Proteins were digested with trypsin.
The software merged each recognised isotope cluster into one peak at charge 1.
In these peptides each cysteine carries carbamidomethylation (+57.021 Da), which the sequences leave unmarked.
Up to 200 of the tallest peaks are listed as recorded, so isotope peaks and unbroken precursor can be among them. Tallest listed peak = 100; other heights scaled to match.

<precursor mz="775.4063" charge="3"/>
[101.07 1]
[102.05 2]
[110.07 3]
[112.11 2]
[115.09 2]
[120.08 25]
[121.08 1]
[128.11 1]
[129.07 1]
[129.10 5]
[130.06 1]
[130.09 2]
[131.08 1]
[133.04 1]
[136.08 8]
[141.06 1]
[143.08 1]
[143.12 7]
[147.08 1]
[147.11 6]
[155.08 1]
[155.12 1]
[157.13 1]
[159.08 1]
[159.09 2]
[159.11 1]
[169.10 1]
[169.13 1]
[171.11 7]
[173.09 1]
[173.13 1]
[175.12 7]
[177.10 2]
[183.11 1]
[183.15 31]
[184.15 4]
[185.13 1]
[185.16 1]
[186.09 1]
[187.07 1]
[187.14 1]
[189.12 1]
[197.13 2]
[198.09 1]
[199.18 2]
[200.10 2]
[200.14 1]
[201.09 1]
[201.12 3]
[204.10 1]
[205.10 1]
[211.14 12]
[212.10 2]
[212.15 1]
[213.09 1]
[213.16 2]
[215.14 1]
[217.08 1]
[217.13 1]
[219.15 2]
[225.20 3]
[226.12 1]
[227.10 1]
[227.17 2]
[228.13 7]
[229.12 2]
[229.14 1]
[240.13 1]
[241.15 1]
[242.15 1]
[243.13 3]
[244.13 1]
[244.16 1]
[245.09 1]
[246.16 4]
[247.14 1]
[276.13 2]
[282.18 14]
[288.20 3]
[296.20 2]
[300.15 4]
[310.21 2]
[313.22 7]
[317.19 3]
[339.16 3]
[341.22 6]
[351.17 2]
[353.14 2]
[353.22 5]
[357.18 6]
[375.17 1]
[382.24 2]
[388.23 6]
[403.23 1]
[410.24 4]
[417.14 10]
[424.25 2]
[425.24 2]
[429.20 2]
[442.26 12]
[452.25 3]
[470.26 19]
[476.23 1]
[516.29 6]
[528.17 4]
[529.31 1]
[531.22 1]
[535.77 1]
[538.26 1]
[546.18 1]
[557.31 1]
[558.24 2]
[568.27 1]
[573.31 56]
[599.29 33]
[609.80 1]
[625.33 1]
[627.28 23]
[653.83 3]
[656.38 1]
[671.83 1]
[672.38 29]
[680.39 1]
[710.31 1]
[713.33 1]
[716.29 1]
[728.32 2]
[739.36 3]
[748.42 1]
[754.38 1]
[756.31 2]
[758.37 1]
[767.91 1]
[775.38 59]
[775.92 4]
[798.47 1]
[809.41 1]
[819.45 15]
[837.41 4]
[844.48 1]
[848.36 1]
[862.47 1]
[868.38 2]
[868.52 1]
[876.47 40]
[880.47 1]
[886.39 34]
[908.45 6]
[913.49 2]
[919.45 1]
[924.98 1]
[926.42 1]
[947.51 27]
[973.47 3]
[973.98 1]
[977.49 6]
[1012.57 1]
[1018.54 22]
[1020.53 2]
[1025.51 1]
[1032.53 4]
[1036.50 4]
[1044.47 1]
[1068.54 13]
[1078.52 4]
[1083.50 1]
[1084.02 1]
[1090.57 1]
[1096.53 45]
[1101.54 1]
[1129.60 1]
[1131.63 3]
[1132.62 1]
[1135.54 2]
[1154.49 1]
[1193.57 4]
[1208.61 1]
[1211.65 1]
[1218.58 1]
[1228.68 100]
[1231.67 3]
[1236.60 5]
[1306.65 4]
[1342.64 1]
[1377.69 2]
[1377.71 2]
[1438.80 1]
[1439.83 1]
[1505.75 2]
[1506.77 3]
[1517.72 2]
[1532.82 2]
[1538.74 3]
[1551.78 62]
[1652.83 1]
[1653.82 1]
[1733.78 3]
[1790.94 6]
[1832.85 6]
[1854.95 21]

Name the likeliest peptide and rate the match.
GLGLEPN[Deamidated]GM[Oxidation]PIPLAAGFVGQAAAR
Match probability: 0.95

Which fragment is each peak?
101.07  Q immonium
102.05  E immonium
115.09  internal AA-CO
120.08  F immonium
121.08  F immonium 13C
129.07  internal AG
143.08  internal AA
143.12  a_2
157.13  internal LA-CO
171.11  b_2
175.12  y_1
177.10  internal GF-CO
183.15  internal PI-CO
184.15  internal PI-CO 13C
185.13  internal LA
186.09  internal GQ
200.10  internal QA
200.14  a_3
205.10  internal GF
211.14  internal PI
212.15  internal PI 13C
213.09  internal PN[Deamidated]
215.14  internal LE-CO
219.15  internal FV-CO
227.10  internal EP
228.13  b_3
229.14  b_3 13C
243.13  internal LE
245.09  internal M[Oxidation]P
246.16  y_2
247.14  internal FV
276.13  internal AGF
282.18  internal PLA
300.15  internal GLE
313.22  a_4
317.19  y_3
341.22  b_4
353.22  internal PLAA
388.23  y_4
410.24  internal PLAAG
417.14  internal PN[Deamidated]GM[Oxidation]
442.26  a_5
452.25  b_5-H2O
470.26  b_5
516.29  y_5
557.31  internal PLAAGF
573.31  y_6
627.28  internal PN[Deamidated]GM[Oxidation]PI
672.38  y_7
739.36  b_8
819.45  y_8
868.38  b_9-H2O
876.47  y_9
886.39  b_9
919.45  b_10-CH4SO
947.51  y_10
1018.54  y_11
1032.53  b_11-CH4SO
1068.54  y_22-H2O++
1078.52  b_11-H2O
1096.53  b_11
1131.63  y_12
1193.57  b_12
1211.65  y_13-NH3
1228.68  y_13
1377.71  b_14
1505.75  b_16
1652.83  b_17
1653.82  b_17 13C
1854.95  y_19

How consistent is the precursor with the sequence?
Expected m/z 775.4071; deviation -1.0 ppm.